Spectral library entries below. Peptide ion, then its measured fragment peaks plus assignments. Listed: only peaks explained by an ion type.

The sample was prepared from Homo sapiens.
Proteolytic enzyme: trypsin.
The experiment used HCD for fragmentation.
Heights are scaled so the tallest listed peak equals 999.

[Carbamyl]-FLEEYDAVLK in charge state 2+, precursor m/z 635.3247
102.055   50 (immonium E)
120.081   999 (immonium F)
129.102   177 (y1-H2O)
130.087   86 (y1-NH3)
136.076   93 (immonium Y)
147.113   157 (y1)
163.086   669 (a1)
191.082   747 (b1)
215.138   45 (LE-CO internal)
243.135   90 (LE internal)
259.093   53 (EE internal)
260.197   189 (y2)
304.166   271 (b2)
359.267   57 (y3)
430.303   174 (y4)
545.330   84 (y5)
708.390   177 (y6)
837.443   323 (y7)
948.461   151 (y8-H2O)
966.475   576 (y8)
1079.566   197 (y9)
Reliability: near certain

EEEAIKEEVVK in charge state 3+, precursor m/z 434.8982
102.055   816 (a1)
129.102   999 (y1-H2O)
130.086   494 (y1-NH3)
147.113   603 (y1)
157.134   323 (AI-CO internal)
185.128   103 (AI internal)
201.087   149 (EA internal)
231.098   98 (a2)
241.083   600 (b2-H2O)
246.182   103 (y2)
345.249   88 (y3)
358.161   85 (EEV internal)
366.217   377 (y6 2+)
370.125   214 (b3-H2O)
422.759   87 (y7 2+)
458.277   213 (y8 2+)
513.796   186 (y9-H2O 2+)
522.800   180 (y9 2+)
585.325   105 (y5-H2O)
603.334   245 (y5)
731.427   340 (y6)
Reliability: near certain

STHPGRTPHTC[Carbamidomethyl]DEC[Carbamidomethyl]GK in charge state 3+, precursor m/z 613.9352
129.103   85 (y1-H2O)
147.113   23 (y1)
204.135   23 (y2)
308.136   115 (b3-H2O)
326.146   209 (b3)
364.164   89 (y3)
475.199   27 (y4-H2O)
493.208   111 (y4)
551.245   136 (y14 3+)
607.930   81 (parent-H2O 3+)
608.257   123 (parent-NH3 3+)
646.344   97 (PGRTPH internal)
748.823   43 (y13-H2O 2+)
749.328   149 (y13-NH3 2+)
757.827   999 (y13 2+)
768.271   99 (y6)
826.360   29 (y14 2+)
869.310   102 (y7)
Reliability: near certain